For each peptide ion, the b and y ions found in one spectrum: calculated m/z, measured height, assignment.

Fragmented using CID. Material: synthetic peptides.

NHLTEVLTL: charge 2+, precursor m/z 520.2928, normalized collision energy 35
233.150 200 y2
233.624 20 b4++
346.234 80 y3
347.680 10 b6++
404.222 60 b7++
445.302 160 y4
454.745 999 b8++
463.271 40 y8++
466.241 10 b4
595.283 30 b5
694.352 130 b6
807.436 400 b7
908.484 90 b8

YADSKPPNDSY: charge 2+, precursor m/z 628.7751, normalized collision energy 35
235.108 170 b2
269.113 40 y2
331.661 50 b6++
350.135 120 b3
384.140 50 y3
410.695 100 y7++
437.167 240 b4
454.211 30 y8++
494.722 80 b9++
498.183 50 y4
511.725 80 y9++
538.238 260 b10++
547.243 170 y10++
565.262 490 b5
595.236 110 y5
662.314 20 b6
692.289 999 y6
820.384 160 y7
873.410 40 b8
907.416 210 y8
988.437 100 b9
1022.443 709 y9
1075.469 60 b10
1093.480 70 y10

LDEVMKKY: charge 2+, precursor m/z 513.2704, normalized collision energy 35
182.081 262 y1
229.118 686 b2
285.159 10 y4++
310.176 414 y2
334.694 40 y5++
358.161 444 b3
399.215 999 y6++
422.733 282 b7++
438.271 303 y3
457.229 626 b4
569.312 717 y4
588.270 182 b5
668.380 525 y5
716.365 101 b6
797.423 565 y6
844.460 434 b7
912.450 232 y7